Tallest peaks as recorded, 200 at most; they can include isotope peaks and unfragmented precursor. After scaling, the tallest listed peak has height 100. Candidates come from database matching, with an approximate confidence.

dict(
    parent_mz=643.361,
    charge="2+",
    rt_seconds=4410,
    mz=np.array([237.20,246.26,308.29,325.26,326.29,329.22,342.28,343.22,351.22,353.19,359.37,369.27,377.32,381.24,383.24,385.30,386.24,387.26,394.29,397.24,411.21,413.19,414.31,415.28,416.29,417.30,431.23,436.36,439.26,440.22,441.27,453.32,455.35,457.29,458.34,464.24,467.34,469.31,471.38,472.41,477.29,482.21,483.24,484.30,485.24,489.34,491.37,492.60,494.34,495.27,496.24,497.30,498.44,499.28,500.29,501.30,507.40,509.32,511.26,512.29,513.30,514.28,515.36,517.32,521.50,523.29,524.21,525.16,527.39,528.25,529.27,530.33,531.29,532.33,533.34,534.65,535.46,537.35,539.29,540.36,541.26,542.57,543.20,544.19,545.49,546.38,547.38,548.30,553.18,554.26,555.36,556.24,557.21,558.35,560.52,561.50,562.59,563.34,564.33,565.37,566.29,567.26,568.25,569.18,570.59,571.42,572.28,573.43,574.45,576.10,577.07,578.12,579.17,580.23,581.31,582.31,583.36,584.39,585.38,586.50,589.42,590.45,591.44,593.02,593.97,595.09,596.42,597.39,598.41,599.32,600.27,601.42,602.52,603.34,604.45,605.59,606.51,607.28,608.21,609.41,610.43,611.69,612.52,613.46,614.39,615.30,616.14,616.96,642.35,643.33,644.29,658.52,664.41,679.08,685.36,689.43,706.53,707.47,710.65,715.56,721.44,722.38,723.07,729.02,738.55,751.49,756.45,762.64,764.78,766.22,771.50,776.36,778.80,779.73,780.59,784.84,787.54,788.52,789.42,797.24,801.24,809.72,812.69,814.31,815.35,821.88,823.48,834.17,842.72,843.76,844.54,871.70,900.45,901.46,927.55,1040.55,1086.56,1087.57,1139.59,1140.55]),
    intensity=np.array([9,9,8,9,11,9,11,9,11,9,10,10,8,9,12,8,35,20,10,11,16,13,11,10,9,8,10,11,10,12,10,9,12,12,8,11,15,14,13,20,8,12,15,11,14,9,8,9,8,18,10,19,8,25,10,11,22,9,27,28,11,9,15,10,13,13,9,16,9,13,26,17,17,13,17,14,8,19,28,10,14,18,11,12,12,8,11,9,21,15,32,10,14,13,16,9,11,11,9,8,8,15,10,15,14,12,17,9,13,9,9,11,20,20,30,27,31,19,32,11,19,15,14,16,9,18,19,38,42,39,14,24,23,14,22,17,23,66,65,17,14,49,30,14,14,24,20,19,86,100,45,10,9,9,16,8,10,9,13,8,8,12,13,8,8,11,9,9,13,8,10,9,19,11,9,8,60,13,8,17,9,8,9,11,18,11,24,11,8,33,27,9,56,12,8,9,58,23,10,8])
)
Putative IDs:
1) AQE(+57.02)LWELIVK (65%)
2) (+57.02)-AQELWELIVK (20%)
Precursor neutral mass: 1284.707 Da
Identified fragments for the leading candidate: {"246.26": "y2", "359.37": "y3", "386.24": "b3", "472.41": "y4", "482.21": "b4-NH3", "499.28": "b4", "500.29": "b4 isotope", "601.42": "y5", "685.36": "b5", "787.54": "y6", "788.52": "y6 isotope", "814.31": "b6", "900.45": "y7", "901.46": "y7 isotope", "927.55": "b7", "1040.55": "b8", "1086.56": "y8", "1087.57": "y8 isotope", "1139.59": "b9", "1140.55": "b9 isotope"}

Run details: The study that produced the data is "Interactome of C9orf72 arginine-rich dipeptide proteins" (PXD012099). Biological source: Drosophila melanogaster. Conditions of this sample: material: brain (adult neurons); genotype: elavGS-driven polyPR (90-100 repeats) with GSTAP tag; treatment: bait: polyPR; extract: tandem affinity purification (GSTAP). Proteolysis: trypsin. The instrument was LTQ Orbitrap Velos, and the fragmentation method was CID. Low-resolution MS/MS; allow 0.5 m/z on fragment masses.